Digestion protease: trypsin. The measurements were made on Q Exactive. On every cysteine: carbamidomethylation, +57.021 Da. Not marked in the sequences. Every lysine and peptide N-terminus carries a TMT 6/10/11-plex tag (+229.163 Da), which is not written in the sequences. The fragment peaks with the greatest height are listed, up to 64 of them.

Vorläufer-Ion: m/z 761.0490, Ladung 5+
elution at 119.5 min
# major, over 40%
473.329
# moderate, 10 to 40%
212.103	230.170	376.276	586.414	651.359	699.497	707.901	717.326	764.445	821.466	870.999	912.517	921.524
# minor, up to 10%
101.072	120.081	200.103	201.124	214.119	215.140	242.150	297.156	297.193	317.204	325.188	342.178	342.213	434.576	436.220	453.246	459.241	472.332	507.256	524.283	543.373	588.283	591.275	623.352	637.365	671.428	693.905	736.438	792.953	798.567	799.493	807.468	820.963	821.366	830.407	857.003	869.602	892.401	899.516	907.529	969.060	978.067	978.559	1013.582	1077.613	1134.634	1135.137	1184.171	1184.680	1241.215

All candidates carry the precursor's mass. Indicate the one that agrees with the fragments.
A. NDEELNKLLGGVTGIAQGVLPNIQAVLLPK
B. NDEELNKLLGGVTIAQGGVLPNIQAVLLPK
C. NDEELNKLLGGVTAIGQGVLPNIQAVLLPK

Answer: B

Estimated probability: 99%
Ion assignments:
- 376.276: y1+
- 473.329: y2+
- 586.414: y3+
- 699.497: y4+
- 798.567: y5+
- 869.602: y6+
- 459.241: b2+
- 588.283: b3+
- 717.326: b4+
- 830.407: b5+
- 651.359: b7++
- 707.901: b8++
- 764.445: b9++
- 792.953: b10++
- 821.466: b11++
- 870.999: b12++
- 921.524: b13++
- 978.067: b14++
- 1013.582: b15++
- 1077.613: b16++
- 1134.634: b18++
- 1184.171: b19++
- 912.517: b13-H2O++
- 969.060: b14-H2O++
- 200.103: internal AQ
- 201.124: internal VT
- 212.103: internal PN
- 214.119: internal GGV
- 215.140: internal TI
- 242.150: internal IQ
- 325.188: internal LPN
- 342.178: internal QGGV
- 453.246: internal PNIQ
- 524.283: internal PNIQA
- 623.352: internal PNIQAV
- 101.072: imm(Q)
- 230.170: whole tag
- 1184.680: b19++ M+1